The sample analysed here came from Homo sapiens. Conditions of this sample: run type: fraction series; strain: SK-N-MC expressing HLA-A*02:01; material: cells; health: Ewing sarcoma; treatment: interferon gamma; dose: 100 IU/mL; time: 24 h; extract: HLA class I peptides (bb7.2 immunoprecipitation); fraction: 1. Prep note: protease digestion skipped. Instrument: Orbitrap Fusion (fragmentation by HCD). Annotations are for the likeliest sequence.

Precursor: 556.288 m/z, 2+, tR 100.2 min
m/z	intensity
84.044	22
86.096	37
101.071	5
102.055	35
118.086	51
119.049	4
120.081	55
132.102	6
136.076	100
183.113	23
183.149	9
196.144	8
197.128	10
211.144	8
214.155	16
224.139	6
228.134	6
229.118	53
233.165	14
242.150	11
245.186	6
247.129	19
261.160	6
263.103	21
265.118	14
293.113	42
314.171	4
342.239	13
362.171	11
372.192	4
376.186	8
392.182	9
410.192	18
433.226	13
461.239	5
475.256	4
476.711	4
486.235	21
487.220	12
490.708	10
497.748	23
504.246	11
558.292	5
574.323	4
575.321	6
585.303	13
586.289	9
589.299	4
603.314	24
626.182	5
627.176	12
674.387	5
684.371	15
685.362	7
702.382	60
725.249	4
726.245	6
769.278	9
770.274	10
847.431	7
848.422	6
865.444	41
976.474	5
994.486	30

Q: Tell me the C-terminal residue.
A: Valine, symbol V.

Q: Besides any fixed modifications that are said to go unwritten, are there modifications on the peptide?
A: None to report.

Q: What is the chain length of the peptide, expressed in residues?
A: Length: 9 residues.

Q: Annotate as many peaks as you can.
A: [(118.086, "y1 +V"), (247.129, "y2 +E"), (410.192, "y3 +Y"), (242.150, "b2 +QI"), (504.246, "b4 +FD"), (603.314, "b5 +V"), (702.382, "b6 +V"), (865.444, "b7 +Y"), (994.486, "b8 +E"), (229.118, "y2-18"), (392.182, "y3-18"), (224.139, "b2-18"), (372.192, "b3-17"), (486.235, "b4-18"), (487.220, "b4-17"), (585.303, "b5-18"), (586.289, "b5-17"), (684.371, "b6-18"), (685.362, "b6-17"), (847.431, "b7-18"), (848.422, "b7-17"), (976.474, "b8-18"), (101.071, "a1"), (214.155, "a2"), (575.321, "a5"), (674.387, "a6"), (233.165, "int(IF-28)"), (261.160, "int(IF)"), (263.103, "int(FD)"), (265.118, "int(YE-28)"), (293.113, "int(YE)"), (314.171, "int(DVV)"), (362.171, "int(FDV)"), (376.186, "int(IFD)"), (461.239, "int(FDVV)"), (475.256, "int(IFDV)"), (84.044, "imm E-18"), (86.096, "imm L/I"), (102.055, "imm E"), (120.081, "imm F"), (136.076, "imm Y")]

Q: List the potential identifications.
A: QIFDVVYEV
Match probability: 99%

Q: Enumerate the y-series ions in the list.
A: y1, y2 and y3.